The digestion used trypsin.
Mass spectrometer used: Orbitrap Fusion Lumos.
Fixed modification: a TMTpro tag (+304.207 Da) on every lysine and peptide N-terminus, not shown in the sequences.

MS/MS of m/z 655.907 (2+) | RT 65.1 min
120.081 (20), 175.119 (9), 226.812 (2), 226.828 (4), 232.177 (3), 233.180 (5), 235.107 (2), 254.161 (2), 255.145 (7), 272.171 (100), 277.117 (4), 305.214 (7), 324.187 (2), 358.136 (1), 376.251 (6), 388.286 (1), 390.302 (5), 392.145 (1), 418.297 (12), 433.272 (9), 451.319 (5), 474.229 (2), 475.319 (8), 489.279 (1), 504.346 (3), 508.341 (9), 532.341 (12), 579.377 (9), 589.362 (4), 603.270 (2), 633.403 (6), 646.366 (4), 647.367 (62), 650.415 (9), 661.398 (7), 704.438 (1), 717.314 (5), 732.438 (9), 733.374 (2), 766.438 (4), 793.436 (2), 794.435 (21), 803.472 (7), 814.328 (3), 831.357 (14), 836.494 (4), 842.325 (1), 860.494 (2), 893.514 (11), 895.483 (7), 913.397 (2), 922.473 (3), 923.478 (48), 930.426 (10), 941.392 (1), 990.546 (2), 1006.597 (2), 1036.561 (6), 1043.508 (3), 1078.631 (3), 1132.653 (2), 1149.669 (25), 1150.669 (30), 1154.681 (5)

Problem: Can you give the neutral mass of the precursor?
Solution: 1309.799 Da; that is (m/z − 1.00728) times 2.

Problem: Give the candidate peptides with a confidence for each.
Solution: LGWAAGK
Probability: 99%
Close rivals: none in contention

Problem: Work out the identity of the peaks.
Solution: 305.21 -> cleaved tag, 390.30 -> a1, 418.30 -> b1, 451.32 -> y1, 475.32 -> b2, 508.34 -> y2, 579.38 -> y3, 633.40 -> a3, 650.42 -> y4, 661.40 -> b3, 704.44 -> a4, 732.44 -> b4, 803.47 -> b5, 836.49 -> y5, 860.49 -> b6, 893.51 -> y6
Looks chimeric with: AGVDFEIVNNESDPR, 3+, precursor 656.00. Ions: 175.12 -> y1, 272.17 -> y2, 433.27 -> b2, 474.23 -> y4, 532.34 -> b3, 603.27 -> y5, 647.37 -> b4, 717.31 -> y6, 794.44 -> b5, 831.36 -> y7, 923.48 -> b6, 930.43 -> y8, 1036.56 -> b7, 1043.51 -> y9